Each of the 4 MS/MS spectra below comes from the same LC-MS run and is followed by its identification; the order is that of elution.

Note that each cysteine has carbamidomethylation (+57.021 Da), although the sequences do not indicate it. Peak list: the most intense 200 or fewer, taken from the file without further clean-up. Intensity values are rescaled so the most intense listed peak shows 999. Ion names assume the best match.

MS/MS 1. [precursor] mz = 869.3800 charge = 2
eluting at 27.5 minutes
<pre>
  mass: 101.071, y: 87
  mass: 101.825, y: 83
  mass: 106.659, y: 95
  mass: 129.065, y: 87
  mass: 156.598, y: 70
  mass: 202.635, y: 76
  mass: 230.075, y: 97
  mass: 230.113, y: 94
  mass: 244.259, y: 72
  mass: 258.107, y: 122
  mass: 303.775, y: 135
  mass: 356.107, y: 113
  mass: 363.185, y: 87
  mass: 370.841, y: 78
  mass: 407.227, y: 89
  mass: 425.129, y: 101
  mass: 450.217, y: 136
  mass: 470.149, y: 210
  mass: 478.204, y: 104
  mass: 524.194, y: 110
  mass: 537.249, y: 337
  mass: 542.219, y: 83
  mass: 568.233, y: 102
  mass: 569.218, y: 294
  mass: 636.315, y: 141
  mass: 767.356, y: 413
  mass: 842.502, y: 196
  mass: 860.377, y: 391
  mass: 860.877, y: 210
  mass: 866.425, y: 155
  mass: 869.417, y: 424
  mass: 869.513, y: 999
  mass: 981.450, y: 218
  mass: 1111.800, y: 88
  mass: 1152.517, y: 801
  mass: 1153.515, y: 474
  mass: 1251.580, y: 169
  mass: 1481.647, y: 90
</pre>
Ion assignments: 363.185 = y3, 450.217 = y4, 537.249 = y5, 636.315 = y6, 767.356 = y7, 866.425 = y8, 981.450 = y9, 1152.517 = y11, 1251.580 = y12, 258.107 = b2, 356.107 = b3-NH3, 470.149 = b4-NH3, 568.233 = b5-H2O, 569.218 = b5-NH3, 101.071 = a1, 230.113 = a2, 860.377 = prec-H2O 2+, 230.075 = int DN, 860.877 = prec-H2O 2+ iso1, 1153.515 = y11 iso1
Proposed peptide: QEDNVGNDVMVSSSEK
Confidence: 99%
Runners-up: none close
Modified residues: none; Chemical formula: C68H112N20O31S; Matched intensity: 61%

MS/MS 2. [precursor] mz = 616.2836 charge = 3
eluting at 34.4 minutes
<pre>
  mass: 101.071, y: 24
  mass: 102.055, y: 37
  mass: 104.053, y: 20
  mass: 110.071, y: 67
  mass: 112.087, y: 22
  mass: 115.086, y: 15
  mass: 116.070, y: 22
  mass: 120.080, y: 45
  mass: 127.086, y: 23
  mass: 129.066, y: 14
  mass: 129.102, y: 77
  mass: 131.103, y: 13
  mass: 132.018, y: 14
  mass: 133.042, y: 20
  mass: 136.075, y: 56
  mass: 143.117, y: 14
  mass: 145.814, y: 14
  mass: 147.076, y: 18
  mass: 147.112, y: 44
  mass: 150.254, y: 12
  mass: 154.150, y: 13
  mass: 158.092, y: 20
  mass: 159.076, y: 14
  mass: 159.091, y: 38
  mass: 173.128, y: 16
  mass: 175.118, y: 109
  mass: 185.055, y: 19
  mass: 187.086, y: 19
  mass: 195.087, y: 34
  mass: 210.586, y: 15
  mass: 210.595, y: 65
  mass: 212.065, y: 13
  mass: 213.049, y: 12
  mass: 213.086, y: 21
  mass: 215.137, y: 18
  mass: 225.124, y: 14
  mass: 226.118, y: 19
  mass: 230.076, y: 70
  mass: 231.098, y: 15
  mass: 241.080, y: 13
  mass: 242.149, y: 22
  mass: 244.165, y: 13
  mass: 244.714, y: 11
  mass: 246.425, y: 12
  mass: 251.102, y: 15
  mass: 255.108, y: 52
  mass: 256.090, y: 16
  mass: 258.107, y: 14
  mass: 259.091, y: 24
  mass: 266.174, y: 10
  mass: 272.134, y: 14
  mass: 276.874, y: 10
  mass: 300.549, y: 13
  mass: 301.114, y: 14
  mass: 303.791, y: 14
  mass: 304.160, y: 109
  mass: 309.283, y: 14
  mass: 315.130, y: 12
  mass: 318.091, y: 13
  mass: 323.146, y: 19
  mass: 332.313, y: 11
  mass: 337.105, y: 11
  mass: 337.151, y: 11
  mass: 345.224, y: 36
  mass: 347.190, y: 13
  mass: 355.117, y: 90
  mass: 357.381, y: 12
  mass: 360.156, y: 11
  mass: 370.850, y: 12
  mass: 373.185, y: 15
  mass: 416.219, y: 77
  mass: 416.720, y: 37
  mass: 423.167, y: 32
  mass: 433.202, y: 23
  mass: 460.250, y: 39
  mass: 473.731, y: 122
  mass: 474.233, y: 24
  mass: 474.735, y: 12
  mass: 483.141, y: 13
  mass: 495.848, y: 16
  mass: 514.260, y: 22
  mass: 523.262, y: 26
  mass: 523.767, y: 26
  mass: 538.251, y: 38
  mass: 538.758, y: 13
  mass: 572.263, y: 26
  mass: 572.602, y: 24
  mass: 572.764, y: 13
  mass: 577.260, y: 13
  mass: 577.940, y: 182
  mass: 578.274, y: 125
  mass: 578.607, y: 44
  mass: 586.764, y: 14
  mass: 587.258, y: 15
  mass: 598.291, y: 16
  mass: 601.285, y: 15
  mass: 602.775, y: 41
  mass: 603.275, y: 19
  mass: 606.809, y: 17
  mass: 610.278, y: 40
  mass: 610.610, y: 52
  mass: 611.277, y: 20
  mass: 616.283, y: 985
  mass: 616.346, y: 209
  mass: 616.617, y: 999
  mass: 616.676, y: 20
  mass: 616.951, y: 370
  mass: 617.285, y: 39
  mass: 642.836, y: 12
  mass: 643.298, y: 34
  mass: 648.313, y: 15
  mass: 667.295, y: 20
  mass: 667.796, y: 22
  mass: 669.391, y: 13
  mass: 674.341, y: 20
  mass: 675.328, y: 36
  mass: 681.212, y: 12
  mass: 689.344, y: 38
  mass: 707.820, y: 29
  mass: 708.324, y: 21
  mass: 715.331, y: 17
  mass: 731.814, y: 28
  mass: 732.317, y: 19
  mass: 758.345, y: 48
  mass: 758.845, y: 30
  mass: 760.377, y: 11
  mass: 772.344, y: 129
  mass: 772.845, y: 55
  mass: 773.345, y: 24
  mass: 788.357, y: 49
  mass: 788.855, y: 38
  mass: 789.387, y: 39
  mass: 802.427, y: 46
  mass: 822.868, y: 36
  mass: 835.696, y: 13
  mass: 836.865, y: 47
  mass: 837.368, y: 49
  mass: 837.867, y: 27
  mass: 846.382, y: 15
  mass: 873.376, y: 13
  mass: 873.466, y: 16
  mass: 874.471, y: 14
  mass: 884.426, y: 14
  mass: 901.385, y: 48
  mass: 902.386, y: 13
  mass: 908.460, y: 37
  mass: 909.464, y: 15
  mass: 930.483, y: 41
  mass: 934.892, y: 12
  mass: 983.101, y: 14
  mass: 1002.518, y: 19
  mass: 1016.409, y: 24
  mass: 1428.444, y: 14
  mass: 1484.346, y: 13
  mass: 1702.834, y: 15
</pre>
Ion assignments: 175.118 = y1, 304.160 = y2, 433.202 = y3, 675.328 = y5, 416.219 = y6 2+, 473.731 = y7 2+, 538.251 = y8 2+, 602.775 = y9 2+, 667.295 = y10 2+, 731.814 = y11 2+, 788.357 = y12 2+, 577.940 = y13 3+, 272.134 = b2, 514.260 = b4, 643.298 = b5, 772.344 = b6, 901.385 = b7, 1016.409 = b8, 586.764 = b9 2+, 707.820 = b11 2+, 836.865 = b13 2+, 158.092 = y1-NH3, 255.108 = b2-NH3, 610.278 = prec-H2O 3+, 610.610 = prec-NH3 3+, 616.283 = prec 3+, 102.055 = imm(E), 112.087 = imm(R-NH3), 416.720 = y6 2+ iso1, 474.233 = y7 2+ iso1, 474.735 = y7 2+ iso2, 538.758 = y8 2+ iso1, 578.274 = y13 3+ iso1, 578.607 = y13 3+ iso2, 603.275 = y9 2+ iso1, 616.617 = prec 3+ iso1, 616.951 = prec 3+ iso2, 617.285 = prec 3+ iso3, 667.796 = y10 2+ iso1, 708.324 = b11 2+ iso1, 732.317 = y11 2+ iso1, 773.345 = b6 iso1, 788.855 = y12 2+ iso1, 837.368 = b13 2+ iso1, 837.867 = b13 2+ iso2, 902.386 = b7 iso1
Proposed peptide: DRLEEEEDRLEEER
Confidence: 99%
Runners-up: none close
Modified residues: none; Chemical formula: C73H119N23O33; Matched intensity: 62%

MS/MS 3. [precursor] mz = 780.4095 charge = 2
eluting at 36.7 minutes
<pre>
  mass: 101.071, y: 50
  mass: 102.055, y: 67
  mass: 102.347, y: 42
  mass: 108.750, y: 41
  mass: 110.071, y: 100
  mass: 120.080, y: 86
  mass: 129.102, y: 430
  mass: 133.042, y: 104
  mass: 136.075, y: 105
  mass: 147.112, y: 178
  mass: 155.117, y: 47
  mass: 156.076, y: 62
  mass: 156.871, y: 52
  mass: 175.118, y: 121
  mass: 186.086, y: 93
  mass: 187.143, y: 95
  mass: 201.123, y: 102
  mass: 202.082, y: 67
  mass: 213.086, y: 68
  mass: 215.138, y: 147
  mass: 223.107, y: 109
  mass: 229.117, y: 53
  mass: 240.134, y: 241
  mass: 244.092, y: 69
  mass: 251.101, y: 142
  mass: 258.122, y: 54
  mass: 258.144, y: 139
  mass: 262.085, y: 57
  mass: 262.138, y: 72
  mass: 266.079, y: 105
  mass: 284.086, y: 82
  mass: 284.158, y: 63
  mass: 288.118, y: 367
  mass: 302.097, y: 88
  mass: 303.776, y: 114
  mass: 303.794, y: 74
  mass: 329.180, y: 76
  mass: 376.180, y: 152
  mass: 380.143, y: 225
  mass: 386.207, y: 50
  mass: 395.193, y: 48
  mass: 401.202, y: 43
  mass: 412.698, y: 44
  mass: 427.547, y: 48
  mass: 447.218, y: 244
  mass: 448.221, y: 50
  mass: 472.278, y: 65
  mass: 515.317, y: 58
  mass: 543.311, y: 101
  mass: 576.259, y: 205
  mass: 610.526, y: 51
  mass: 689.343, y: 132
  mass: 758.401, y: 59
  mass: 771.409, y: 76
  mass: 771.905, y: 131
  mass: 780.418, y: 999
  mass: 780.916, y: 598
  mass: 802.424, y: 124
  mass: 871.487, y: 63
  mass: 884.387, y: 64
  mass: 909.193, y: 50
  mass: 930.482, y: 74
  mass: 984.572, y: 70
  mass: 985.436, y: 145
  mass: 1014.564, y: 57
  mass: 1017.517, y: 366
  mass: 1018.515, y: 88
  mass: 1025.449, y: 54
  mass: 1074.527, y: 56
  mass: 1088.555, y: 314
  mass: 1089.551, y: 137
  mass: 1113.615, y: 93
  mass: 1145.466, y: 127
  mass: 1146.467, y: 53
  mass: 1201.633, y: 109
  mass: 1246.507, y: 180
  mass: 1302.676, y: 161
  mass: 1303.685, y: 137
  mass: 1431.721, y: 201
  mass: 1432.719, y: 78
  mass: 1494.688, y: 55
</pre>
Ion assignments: 147.112 = y1, 262.138 = y2, 376.180 = y3, 447.218 = y4, 576.259 = y5, 689.343 = y6, 802.424 = y7, 930.482 = y8, 1017.517 = y9, 1088.555 = y10, 1201.633 = y11, 1302.676 = y12, 1431.721 = y13, 258.144 = b2, 472.278 = b4, 543.311 = b5, 758.401 = b7, 871.487 = b8, 984.572 = b9, 1113.615 = b10, 129.102 = y1-H2O, 240.134 = b2-H2O, 515.317 = a5, 771.409 = prec-H2O 2+, 771.905 = prec-NH3 2+, 780.418 = prec 2+, 186.086 = int AN, 187.143 = int TL-CO, 215.138 = int TL, 329.180 = int SQL, 101.071 = imm(Q), 102.055 = imm(E), 448.221 = y4 iso1, 780.916 = prec 2+ iso1, 1018.515 = y9 iso1, 1089.551 = y10 iso1, 1303.685 = y12 iso1, 1432.719 = y13 iso1
Proposed peptide: KETLASQLLEANDK
Confidence: 90%
Runners-up: none close
Modified residues: none; Chemical formula: C66H114N18O25; Matched intensity: 63%

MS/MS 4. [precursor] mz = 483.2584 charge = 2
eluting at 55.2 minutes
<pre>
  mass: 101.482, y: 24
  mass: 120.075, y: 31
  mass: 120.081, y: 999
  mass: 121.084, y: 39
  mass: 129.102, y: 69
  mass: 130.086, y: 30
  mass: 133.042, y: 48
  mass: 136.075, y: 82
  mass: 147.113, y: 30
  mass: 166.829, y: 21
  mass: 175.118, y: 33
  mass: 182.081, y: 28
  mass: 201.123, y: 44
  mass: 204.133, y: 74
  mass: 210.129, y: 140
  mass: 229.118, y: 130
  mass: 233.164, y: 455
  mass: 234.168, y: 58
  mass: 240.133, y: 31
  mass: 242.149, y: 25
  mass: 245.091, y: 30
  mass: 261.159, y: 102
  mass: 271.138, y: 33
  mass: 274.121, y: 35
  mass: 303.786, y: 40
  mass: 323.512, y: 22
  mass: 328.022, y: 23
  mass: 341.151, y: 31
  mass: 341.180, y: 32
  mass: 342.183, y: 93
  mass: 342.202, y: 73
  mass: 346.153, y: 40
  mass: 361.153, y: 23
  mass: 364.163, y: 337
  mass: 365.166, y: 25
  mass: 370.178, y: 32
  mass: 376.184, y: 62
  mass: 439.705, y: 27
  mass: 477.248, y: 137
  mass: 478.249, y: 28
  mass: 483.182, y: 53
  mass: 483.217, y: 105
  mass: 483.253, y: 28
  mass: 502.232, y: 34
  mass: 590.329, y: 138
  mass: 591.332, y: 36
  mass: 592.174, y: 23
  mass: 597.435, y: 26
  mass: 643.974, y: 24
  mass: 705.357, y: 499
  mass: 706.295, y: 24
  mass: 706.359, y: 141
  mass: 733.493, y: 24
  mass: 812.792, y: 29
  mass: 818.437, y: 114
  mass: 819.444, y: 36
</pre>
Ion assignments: 147.113 = y1, 204.133 = y2, 364.163 = y3, 477.248 = y4, 590.329 = y5, 705.357 = y6, 818.437 = y7, 261.159 = b2, 376.184 = b3, 129.102 = y1-H2O, 130.086 = y1-NH3, 346.153 = y3-H2O, 233.164 = a2, 201.123 = int LD-CO, 229.118 = int LD, 274.121 = int LC, 342.202 = int LDL, 502.232 = int DLLC, 120.081 = imm(F), 133.042 = imm(C(cam)), 121.084 = imm(F) iso1, 234.168 = a2 iso1, 365.166 = y3 iso1, 478.249 = y4 iso1, 591.332 = y5 iso1, 706.359 = y6 iso1, 819.444 = y7 iso1
Proposed peptide: FLDLLCGK
Confidence: 99%
Runners-up: none close
Modified residues: only the fixed ones; Chemical formula: C44H72N10O12S; Matched intensity: 77%

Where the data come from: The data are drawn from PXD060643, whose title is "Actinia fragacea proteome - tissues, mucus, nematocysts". The sample comes from Actinia fragacea. Experimental condition: extract: SDT buffer protein extract, trypsin digest. Protein cleavage by trypsin. MS2 spectra: HCD, acquired on Q Exactive HF.